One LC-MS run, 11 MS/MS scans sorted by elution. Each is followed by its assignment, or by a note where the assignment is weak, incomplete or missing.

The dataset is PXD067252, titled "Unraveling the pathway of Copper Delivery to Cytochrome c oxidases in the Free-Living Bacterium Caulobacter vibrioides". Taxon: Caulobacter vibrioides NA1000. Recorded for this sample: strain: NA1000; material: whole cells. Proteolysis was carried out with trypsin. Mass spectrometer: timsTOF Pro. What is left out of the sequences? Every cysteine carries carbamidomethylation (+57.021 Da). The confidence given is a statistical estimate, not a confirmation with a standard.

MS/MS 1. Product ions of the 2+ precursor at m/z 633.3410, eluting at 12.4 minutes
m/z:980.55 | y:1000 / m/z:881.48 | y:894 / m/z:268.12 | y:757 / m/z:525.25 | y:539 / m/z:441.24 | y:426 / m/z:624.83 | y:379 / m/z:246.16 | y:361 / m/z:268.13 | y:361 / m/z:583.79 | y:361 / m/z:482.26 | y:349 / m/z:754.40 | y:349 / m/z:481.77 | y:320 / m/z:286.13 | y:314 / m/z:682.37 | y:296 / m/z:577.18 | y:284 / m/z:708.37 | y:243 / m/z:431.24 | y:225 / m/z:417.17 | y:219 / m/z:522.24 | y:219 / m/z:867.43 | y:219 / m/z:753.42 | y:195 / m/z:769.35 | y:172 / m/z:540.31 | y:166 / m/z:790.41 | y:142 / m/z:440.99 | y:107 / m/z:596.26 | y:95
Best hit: EGVVGAANHAGKR [0.90]
Molecular formula: C52H88N20O17
Calculated mass: 1264.6636 Da
Precursor error: +3.0 ppm
Share of listed intensity explained: 45%
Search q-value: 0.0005
Peaks accounted for:
b_3-H2O 268.13
y_9(2+) 441.24
y_10-NH3(2+) 482.26
y_11(2+) 540.31
prec-NH3(2+) 624.83
y_6 682.37
y_7 753.42
y_9 881.48
y_10 980.55

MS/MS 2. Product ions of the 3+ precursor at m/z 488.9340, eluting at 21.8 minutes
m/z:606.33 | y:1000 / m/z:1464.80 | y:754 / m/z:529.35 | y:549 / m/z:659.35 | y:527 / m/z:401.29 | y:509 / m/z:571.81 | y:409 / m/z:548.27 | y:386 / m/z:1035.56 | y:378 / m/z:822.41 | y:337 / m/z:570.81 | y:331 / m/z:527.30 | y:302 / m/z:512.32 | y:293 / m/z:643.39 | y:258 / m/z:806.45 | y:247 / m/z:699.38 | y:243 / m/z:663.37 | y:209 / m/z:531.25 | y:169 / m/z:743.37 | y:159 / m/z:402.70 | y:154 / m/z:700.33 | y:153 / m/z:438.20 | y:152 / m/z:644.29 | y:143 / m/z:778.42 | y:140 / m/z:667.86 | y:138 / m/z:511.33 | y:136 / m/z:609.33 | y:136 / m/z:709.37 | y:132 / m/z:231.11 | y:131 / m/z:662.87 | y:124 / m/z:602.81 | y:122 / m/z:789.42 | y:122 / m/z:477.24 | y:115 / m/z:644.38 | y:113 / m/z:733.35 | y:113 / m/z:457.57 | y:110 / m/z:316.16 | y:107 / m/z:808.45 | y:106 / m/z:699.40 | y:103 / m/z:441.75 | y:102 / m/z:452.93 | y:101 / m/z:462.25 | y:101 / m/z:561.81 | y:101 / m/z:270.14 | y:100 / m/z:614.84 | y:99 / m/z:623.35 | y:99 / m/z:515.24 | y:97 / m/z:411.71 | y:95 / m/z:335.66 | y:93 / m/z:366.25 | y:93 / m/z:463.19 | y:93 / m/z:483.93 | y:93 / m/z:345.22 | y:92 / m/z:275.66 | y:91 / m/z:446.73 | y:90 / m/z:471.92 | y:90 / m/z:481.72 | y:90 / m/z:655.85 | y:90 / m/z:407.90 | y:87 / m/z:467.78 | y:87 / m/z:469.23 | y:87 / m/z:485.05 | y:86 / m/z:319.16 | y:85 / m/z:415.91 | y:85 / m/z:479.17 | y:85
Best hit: SDRTAKYNQLLR [0.90]
Molecular formula: C62H105N21O20
Calculated mass: 1463.7845 Da
Precursor error: -2.9 ppm
Share of listed intensity explained: 36%
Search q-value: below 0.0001
Peaks accounted for:
y_3 401.29
b_7-H2O(2+) 402.70
b_7(2+) 411.71
y_7(2+) 467.78
y_4-H2O 511.33
y_4-NH3 512.32
y_4 529.35
b_5 531.25
y_10-NH3(2+) 623.35
y_5 643.39
b_6 659.35
y_6-NH3 789.42
y_6 806.45
b_7 822.41
prec 1464.80

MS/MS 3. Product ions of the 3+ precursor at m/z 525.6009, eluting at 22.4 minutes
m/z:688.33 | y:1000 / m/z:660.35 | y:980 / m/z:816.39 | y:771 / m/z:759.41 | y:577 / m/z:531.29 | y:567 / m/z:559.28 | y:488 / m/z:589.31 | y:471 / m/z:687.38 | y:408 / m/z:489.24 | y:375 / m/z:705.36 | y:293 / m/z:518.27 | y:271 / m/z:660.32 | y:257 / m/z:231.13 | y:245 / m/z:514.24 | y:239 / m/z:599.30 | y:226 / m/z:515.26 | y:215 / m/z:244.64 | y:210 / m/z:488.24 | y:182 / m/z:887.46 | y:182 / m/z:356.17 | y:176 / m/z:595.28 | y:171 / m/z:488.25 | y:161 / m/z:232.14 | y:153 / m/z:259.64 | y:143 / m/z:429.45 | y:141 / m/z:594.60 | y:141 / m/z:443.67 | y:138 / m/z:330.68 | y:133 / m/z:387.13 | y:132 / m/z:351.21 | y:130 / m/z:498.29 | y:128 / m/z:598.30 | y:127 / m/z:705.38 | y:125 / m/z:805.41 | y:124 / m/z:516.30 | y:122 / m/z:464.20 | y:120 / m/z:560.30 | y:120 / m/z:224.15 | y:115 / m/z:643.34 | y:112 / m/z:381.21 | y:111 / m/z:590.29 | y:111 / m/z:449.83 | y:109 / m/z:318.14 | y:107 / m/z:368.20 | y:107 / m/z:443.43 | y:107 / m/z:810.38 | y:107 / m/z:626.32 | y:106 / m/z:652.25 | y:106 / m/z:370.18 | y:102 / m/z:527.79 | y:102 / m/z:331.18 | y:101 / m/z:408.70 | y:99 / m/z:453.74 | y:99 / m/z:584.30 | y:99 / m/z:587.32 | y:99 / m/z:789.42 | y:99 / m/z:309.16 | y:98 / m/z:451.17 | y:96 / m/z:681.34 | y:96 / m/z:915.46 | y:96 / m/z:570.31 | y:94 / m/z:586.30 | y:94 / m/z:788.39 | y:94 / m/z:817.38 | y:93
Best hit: TRETAEQVAAHFSK [0.99]
Molecular formula: C67H107N21O23
Calculated mass: 1573.7849 Da
Precursor error: -2.5 ppm
Share of listed intensity explained: 47%
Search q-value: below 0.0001
Peaks accounted for:
y_4(2+) 259.64
y_6(2+) 330.68
b_3-NH3 370.18
y_3 381.21
b_7(2+) 408.70
b_4 488.25
y_4 518.27
a_5 531.29
b_5 559.28
y_5 589.31
y_6 660.35
b_6 688.33
y_7 759.41
a_7 788.39
b_7 816.39
y_8 887.46
b_8 915.46

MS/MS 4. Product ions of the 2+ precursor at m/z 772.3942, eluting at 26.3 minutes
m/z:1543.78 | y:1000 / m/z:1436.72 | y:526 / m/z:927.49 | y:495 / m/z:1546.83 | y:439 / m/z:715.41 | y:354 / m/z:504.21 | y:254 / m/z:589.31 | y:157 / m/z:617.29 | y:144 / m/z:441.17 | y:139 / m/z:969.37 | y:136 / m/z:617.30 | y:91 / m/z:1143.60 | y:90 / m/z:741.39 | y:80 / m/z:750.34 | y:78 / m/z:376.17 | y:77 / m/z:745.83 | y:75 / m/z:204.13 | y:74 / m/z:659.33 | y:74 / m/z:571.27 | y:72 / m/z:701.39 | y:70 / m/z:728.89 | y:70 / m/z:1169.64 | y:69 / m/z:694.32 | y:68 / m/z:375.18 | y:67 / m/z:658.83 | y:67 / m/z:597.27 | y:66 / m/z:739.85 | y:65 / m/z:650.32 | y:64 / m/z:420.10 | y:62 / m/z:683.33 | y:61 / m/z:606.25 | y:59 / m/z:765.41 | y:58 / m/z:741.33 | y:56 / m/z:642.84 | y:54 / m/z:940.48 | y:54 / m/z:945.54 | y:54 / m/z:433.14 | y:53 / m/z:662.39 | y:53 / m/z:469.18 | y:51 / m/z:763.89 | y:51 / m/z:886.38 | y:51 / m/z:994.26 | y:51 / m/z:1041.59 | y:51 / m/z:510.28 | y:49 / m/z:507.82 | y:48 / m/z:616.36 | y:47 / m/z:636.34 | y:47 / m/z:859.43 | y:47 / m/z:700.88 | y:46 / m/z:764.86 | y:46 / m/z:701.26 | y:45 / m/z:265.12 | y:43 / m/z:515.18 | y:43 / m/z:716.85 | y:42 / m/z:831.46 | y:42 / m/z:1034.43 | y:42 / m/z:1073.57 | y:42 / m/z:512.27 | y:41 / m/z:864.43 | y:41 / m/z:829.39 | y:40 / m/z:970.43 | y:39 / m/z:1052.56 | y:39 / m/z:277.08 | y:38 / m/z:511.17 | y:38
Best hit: LNM(ox)ELPDPTVKDR [0.90]
Molecular formula: C65H110N18O23S
Calculated mass: 1542.7712 Da
Precursor error: +1.7 ppm
Share of listed intensity explained: 42%
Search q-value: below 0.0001
Peaks accounted for:
b_3 375.18
b_4 504.21
y_9-NH3(2+) 512.27
a_5 589.31
b_5 617.30
y_11-NH3(2+) 650.32
y_11(2+) 658.83
y_11(2+)+i 659.33
y_6 715.41
prec-NH3(2+) 763.89
b_7 829.39
y_8 927.49
y_10 1169.64
prec 1543.78

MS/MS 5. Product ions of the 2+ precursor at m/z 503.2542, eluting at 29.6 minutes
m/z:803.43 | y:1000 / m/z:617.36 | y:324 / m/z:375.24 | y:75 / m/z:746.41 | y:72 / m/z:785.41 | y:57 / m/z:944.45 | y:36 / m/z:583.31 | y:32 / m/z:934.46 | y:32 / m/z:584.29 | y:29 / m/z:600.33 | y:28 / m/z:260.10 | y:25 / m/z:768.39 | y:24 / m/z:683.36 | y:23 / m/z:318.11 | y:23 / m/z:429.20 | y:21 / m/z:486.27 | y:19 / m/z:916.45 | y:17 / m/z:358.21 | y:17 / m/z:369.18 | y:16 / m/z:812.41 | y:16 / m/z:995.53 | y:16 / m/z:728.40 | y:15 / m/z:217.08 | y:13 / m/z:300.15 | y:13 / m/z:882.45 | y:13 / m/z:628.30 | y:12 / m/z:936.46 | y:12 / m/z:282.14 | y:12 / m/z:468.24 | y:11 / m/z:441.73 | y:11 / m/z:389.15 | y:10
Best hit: AMGELESLR [0.99]
Molecular formula: C41H72N12O15S
Calculated mass: 1004.4961 Da
Precursor error: -2.2 ppm
Share of listed intensity explained: 88%
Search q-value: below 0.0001
Peaks accounted for:
ES internal 217.08
b_3 260.10
GEL-H2O internal 282.14
GEL internal 300.15
MGE internal 318.11
y_3-NH3 358.21
y_3 375.24
b_4 389.15
GELE internal 429.20
y_4-H2O 486.27
y_5-NH3 600.33
y_5 617.36
y_6-H2O 728.40
y_6 746.41
y_7-H2O 785.41
y_7 803.43
y_8-H2O 916.45
y_8 934.46

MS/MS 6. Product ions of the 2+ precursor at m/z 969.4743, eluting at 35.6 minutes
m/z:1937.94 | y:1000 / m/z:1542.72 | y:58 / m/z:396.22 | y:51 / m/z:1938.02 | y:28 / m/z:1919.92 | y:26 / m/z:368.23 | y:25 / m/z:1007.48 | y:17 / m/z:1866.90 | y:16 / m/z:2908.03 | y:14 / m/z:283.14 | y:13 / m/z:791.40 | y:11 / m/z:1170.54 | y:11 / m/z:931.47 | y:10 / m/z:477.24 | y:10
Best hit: APNLPQFYSEGASVSNTR [0.90]
Molecular formula: C84H128N24O29
Calculated mass: 1936.9279 Da
Precursor error: +3.2 ppm
Share of listed intensity explained: 95%
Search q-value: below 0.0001
Peaks accounted for:
b_3 283.14
a_4 368.23
b_4 396.22
y_4 477.24
y_8 791.40
b_8 931.47
y_10 1007.48
y_11 1170.54
y_14 1542.72
y_17 1866.90
prec 1937.94

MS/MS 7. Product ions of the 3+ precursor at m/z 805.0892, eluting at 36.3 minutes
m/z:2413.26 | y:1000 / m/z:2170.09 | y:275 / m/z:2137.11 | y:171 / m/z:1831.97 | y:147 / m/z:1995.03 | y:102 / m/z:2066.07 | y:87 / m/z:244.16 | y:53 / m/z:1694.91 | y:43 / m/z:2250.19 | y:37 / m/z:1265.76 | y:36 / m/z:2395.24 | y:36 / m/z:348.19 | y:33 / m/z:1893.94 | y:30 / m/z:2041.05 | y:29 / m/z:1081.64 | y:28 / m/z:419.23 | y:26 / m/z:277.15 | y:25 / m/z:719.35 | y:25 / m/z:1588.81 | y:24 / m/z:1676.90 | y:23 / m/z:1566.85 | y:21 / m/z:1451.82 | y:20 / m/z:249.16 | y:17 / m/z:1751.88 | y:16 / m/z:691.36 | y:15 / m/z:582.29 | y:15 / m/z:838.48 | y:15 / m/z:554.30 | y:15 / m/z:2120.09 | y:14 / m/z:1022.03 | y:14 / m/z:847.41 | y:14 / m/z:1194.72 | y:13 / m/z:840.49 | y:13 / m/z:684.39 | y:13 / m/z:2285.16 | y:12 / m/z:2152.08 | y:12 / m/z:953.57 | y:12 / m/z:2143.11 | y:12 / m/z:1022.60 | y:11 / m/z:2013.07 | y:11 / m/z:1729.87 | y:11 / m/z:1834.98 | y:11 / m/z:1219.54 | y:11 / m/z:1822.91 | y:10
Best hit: YLAAYHQDADALGALRPTLEPK [0.99]
Molecular formula: C109H169N29O33
Calculated mass: 2412.2438 Da
Precursor error: +0.8 ppm
Share of listed intensity explained: 93%
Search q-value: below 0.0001
Peaks accounted for:
y_2 244.16
a_2 249.16
b_2 277.15
b_3 348.19
b_4 419.23
a_5 554.30
b_5 582.29
y_6 684.39
a_6 691.36
b_6 719.35
y_7 840.49
b_7 847.41
y_8 953.57
y_10 1081.64
y_11 1194.72
b_11 1219.54
y_12 1265.76
y_14 1451.82
y_15 1566.85
y_16-H2O 1676.90
y_16 1694.91
b_16 1729.87
y_17 1831.97
y_18 1995.03
a_19 2013.07
b_19 2041.05
y_19 2066.07
y_20-NH3 2120.09
y_20 2137.11
b_20-H2O 2152.08
b_20 2170.09
y_21 2250.19
prec 2413.26

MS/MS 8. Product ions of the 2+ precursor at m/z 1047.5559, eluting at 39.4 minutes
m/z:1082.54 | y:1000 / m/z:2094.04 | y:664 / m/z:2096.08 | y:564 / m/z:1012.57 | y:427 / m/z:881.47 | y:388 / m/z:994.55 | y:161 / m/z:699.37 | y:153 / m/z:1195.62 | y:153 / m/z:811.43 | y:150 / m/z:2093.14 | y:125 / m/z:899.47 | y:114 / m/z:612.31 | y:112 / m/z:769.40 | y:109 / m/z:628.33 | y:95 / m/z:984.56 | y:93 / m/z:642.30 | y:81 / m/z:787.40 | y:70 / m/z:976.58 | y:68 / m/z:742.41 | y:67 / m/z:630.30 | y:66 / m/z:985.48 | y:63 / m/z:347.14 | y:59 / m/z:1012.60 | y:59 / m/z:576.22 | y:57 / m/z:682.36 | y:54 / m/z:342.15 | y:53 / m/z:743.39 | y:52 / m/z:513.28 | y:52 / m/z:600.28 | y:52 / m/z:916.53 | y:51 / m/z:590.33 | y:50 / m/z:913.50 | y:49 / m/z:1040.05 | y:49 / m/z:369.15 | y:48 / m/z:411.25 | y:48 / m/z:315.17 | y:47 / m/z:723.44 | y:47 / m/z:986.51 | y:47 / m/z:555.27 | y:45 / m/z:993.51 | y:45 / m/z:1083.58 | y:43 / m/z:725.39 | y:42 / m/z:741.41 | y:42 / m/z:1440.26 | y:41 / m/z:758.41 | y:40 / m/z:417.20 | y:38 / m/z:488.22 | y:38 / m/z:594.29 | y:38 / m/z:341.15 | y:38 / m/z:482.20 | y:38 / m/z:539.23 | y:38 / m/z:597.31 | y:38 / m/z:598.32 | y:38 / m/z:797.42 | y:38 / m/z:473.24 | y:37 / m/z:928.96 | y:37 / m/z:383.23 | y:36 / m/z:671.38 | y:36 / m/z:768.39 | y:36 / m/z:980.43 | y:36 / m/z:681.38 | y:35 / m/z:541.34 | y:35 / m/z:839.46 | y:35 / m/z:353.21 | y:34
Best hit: GVLSAEAASILPPGAQQPTMR [0.90]
Molecular formula: C90H152N26O29S
Calculated mass: 2093.0939 Da
Precursor error: +1.6 ppm
Share of listed intensity explained: 42%
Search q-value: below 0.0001
Peaks accounted for:
y_11(2+) 598.32
b_7 628.33
b_8 699.37
y_14-NH3(2+) 725.39
b_9-H2O 768.39
y_15(2+) 769.40
b_10-H2O 881.47
b_10 899.47
y_9 985.48
b_11-H2O 994.55
b_11 1012.57
y_10 1082.54
y_11 1195.62

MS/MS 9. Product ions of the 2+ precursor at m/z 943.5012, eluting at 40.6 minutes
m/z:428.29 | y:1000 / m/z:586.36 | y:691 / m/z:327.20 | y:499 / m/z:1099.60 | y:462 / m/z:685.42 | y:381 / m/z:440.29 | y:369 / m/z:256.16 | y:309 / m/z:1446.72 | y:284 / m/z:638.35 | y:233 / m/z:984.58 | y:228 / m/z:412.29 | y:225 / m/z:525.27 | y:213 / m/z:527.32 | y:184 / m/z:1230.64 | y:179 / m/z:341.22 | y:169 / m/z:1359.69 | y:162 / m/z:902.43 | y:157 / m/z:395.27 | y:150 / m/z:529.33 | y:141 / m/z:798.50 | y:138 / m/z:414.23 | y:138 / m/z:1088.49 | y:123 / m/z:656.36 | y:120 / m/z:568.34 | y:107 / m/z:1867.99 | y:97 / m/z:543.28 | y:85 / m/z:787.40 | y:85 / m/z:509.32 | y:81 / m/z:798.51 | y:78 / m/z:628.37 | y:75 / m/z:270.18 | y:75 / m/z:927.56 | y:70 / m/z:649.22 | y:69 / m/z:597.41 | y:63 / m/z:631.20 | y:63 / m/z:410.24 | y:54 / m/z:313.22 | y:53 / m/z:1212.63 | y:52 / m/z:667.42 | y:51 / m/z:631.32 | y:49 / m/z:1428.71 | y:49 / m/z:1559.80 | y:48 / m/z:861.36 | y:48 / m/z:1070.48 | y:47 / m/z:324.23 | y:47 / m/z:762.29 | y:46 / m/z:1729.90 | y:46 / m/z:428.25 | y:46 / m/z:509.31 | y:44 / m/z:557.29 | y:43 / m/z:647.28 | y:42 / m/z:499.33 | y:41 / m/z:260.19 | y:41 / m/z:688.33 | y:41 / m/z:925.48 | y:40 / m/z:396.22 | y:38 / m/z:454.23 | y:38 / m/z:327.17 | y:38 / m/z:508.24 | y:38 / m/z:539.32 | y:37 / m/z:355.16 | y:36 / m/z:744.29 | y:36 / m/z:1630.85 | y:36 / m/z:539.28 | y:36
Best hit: GVVALSEMDGEIVGTPAIK [0.99]
Molecular formula: C82H140N20O28S
Calculated mass: 1884.9867 Da
Precursor error: +0.6 ppm
Share of listed intensity explained: 77%
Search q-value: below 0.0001
Peaks accounted for:
b_3 256.16
y_2 260.19
VVA internal 270.18
y_3-H2O 313.22
GTPA internal 327.17
b_4 327.20
a_5 412.29
y_4 428.29
b_5 440.29
a_6 499.33
b_6-H2O 509.31
b_6 527.32
y_5 529.33
y_6-H2O 568.34
y_6 586.36
a_7 628.37
b_7-H2O 638.35
b_7 656.36
y_7-H2O 667.42
y_7 685.42
b_8 787.40
y_8 798.51
b_9 902.43
y_9 927.56
y_10 984.58
b_11-H2O 1070.48
b_11 1088.49
y_11 1099.60
y_12-H2O 1212.63
y_12 1230.64
y_13 1359.69
y_14-H2O 1428.71
y_14 1446.72
y_15 1559.80
y_16 1630.85
y_17 1729.90

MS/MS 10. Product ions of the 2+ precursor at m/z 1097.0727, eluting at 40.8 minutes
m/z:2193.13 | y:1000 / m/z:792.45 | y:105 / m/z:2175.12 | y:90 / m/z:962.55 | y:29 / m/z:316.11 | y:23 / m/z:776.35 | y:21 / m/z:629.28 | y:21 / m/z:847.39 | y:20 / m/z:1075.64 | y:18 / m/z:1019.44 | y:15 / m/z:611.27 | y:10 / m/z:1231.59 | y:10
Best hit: ELAEDAFAGDVIGIPNHGVLR [0.90]
Molecular formula: C97H153N27O31
Calculated mass: 2192.1226 Da
Precursor error: +3.8 ppm
Share of listed intensity explained: 92%
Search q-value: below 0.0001
Peaks accounted for:
b_6-H2O 611.27
b_6 629.28
b_7 776.35
y_7 792.45
b_8 847.39
y_9 962.55
b_10 1019.44
y_10 1075.64
b_12 1231.59
prec 2193.13

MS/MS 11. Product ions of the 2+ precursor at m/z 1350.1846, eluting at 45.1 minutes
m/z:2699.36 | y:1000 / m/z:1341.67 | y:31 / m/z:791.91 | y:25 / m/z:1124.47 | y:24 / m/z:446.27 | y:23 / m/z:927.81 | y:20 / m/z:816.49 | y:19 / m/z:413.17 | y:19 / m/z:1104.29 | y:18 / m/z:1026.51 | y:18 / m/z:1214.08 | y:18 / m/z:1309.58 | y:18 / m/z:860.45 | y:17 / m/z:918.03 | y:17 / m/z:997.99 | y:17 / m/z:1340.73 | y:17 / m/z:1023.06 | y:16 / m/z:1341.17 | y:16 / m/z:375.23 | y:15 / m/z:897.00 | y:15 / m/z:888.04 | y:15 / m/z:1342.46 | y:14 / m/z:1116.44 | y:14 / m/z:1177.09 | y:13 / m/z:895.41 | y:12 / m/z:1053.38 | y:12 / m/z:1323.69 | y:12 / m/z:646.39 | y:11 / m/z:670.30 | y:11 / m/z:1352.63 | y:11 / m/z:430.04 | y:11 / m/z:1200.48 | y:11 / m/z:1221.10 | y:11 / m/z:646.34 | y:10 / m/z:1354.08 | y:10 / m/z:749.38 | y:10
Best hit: EGPEGDLTLTENAQPALM(ox)AVSLAVTR [0.60]
Peaks accounted for:
y_3 375.23
y_4 446.27
y_6 646.39
y_8 816.49
b_13-H2O 1309.58
prec-H2O(2+) 1341.17
prec-NH3(2+) 1341.67
prec 2699.36